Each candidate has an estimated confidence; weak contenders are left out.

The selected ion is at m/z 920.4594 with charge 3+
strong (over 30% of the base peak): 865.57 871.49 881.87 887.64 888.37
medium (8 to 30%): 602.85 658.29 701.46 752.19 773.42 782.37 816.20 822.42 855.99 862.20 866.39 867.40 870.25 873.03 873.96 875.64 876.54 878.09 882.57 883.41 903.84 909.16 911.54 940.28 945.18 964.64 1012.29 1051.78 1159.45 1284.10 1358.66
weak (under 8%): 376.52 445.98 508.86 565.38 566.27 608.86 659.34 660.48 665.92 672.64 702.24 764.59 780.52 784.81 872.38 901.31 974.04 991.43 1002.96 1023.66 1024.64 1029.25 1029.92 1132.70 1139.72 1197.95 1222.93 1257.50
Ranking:
  (+229.16)-K(+229.16)AEGATLSNATGAVES(+79.97)TSQAGDR (confidence 0.45)
  (+229.16)-K(+229.16)AEGATLSNATGAVESTS(+79.97)QAGDR (confidence 0.40)
  (+229.16)-K(+229.16)AEGATLSNATGAVEST(+79.97)SQAGDR (confidence 0.15)
These differ only in where the modification sits.
Protein's organism: Mus musculus
Neutral mass: 2758.356 Da
Assignments, taking the likeliest candidate: {"508.86": "b6++", "608.86": "b8++", "658.29": "b2", "659.34": "b2 isotope", "665.92": "b9++", "701.46": "b10++", "752.19": "b11++", "780.52": "b12++", "816.20": "b13++ or y16++", "865.57": "b14++", "873.96": "y18-H3PO4++", "883.41": "y8-H2O", "887.64": "prec-H3PO4+++", "901.31": "y8", "964.64": "b16-H3PO4++", "1012.29": "y9-H2O", "1051.78": "y21++", "1159.45": "y12-H3PO4", "1257.50": "y12", "1284.10": "b22-H2O++", "1358.66": "y13"}

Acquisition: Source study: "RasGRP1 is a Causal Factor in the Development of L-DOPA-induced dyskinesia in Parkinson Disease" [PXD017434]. This one is from Mus musculus. Sample details: material: striatum; treatment: L-DOPA; extract: phosphopeptide enrichment (Fe-NTA). Proteolysis was carried out with trypsin. Mass spectrometer Orbitrap Fusion, fragmentation CID. Fragment masses are of low resolution, good to about 0.5 m/z.